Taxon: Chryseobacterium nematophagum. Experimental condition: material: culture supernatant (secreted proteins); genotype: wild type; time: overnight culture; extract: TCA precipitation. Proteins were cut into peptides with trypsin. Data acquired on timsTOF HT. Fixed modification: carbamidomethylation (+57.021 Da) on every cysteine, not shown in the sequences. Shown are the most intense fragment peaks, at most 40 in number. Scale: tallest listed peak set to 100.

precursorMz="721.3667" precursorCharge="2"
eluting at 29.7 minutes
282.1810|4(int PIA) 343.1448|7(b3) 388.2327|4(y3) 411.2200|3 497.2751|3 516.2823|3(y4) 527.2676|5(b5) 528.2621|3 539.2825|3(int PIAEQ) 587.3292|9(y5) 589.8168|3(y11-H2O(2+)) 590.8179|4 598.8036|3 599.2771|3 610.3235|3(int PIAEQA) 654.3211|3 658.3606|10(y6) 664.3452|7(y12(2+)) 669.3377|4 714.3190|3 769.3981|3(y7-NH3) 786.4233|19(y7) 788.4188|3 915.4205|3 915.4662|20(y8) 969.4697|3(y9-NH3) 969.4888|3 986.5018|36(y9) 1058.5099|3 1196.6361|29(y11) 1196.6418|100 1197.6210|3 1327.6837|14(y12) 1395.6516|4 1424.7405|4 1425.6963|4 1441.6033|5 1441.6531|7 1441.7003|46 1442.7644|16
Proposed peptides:
#1 NMPIAEQAAQVNR, 99%
Mods: none
Molecular formula: C59H100N20O20S
Theoretical neutral mass: 1440.7143 Da
Precursor mass error: +3.1 ppm
Intensity explained: 44%
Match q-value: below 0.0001
Source protein: Inosine-5'-monophosphate dehydrogenase (guaB, A0A3M7TJC8)
Protein's organism: Chryseobacterium nematophagum
Observed mass: 1440.719 Da
Order taken from the database: V11-R13